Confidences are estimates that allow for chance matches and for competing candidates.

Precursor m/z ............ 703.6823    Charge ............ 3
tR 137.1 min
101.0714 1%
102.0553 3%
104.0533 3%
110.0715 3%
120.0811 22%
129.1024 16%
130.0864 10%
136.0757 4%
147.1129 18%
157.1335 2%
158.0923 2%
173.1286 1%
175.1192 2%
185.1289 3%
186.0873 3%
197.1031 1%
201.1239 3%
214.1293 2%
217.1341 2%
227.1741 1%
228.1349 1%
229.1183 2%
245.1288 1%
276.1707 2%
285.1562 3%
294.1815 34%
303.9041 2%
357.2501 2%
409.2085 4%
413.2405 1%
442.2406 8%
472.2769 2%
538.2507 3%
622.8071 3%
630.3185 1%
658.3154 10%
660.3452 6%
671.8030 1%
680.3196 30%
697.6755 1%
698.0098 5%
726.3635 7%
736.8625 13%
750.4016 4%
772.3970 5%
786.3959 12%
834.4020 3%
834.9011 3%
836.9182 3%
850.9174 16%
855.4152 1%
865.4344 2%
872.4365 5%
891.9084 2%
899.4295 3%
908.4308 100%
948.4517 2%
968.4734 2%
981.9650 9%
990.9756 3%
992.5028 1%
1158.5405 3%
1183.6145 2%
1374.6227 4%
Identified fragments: E immonium = 102.0553 | M immonium = 104.0533 | F immonium = 120.0811 | y(1)-18 = 129.1024 | y(1)-17 = 130.0864 | y(1) = 147.1129 | b(2)-17 = 197.1031 | int LD-28 = 201.1239 | b(2) = 214.1293 | int LD = 229.1183 | y(2)-18 = 276.1707 | y(2) = 294.1815 | y(3) = 409.2085 | b(4) = 442.2406 | y(4) = 538.2507 | b(11)^2 = 622.8071 | a(6) = 630.3185 | b(6) = 658.3154 | b(12)-17^2 = 671.8030 | b(12)^2 = 680.3196 | precursor-18^3 = 697.6755 | precursor-17^3 = 698.0098 | y(12)^2 = 726.3635 | b(13)^2 = 736.8625 | y(6) = 750.4016 | b(14)^2 = 786.3959 | y(14)^2 = 834.4020 | y(14)^2 13C = 834.9011 | b(15)^2 = 850.9174 | y(7) = 865.4344 | y(15)^2 = 891.9084 | b(16)-18^2 = 899.4295 | b(16)^2 = 908.4308 | y(16)^2 = 948.4517 | b(17)^2 = 981.9650
First choice: GRLDSELRGMQ(+0.98)DLVEDFK [99%]
PTMs: deamidation on Q11; Molecular formula: C89H145N25O32S; Calculated mass: 2108.0208 Da; Share of listed intensity explained: 83%; Backbone bonds with an ion: 11 of 17; Protein: Keratin, type II cytoskeletal 6A (KRT6A, P02538); Protein's organism: Homo sapiens; Measured neutral mass: 2108.025 Da; Residues the ladder does not order: G1-R2, S5-E6, L7-Q11

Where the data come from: This one is from Homo sapiens. Sample details: material: stimulated saliva; extract: LysC and trypsin digest; method: nano-LC C18 reversed phase, Q Exactive HF, top12 DDA HCD. Proteins were digested with trypsin. Note that fragmentation was by HCD.